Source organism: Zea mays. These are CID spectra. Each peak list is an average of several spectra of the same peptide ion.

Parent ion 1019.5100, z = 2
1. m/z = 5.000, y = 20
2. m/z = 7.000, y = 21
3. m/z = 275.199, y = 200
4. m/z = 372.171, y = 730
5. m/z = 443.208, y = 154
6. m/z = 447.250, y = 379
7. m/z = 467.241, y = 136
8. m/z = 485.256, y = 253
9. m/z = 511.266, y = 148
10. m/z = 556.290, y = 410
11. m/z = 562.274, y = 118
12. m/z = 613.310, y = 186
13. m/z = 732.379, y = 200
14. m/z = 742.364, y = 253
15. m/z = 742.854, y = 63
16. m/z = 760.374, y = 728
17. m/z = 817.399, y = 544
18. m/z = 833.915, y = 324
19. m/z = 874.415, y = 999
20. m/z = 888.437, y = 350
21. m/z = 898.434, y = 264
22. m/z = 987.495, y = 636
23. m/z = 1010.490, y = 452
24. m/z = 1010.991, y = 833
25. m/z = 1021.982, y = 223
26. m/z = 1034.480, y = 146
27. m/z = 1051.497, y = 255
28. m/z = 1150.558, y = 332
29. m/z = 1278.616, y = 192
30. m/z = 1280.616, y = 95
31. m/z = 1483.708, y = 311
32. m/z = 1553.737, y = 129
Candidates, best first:
1) ELELAGFQYLGGPTDGDKK 99%
Monoisotopic mass: 2037.0055 Da | Matched intensity: 88% | Bonds covered: 13 of 18 | Stretches of unproven order: E1-L2, P13-T14, G16-K19
Marked peaks: y4 = 447.250, y5 = 562.274, y8 = 817.399, y9 = 874.415, y10 = 987.495, y11 = 1150.558, y15 = 1553.737, y16 2+ = 833.915, y17 2+ = 898.434, b3 = 372.171, b4 = 485.256, b5 = 556.290, b6 = 613.310, b7 = 760.374, b8 = 888.437, b9 = 1051.497, b12 = 1278.616, b4-H2O = 467.241, b7-H2O = 742.364, b9-NH3 = 1034.480, a7 = 732.379, precursor-H2O 2+ = 1010.490, precursor-NH3 2+ = 1010.991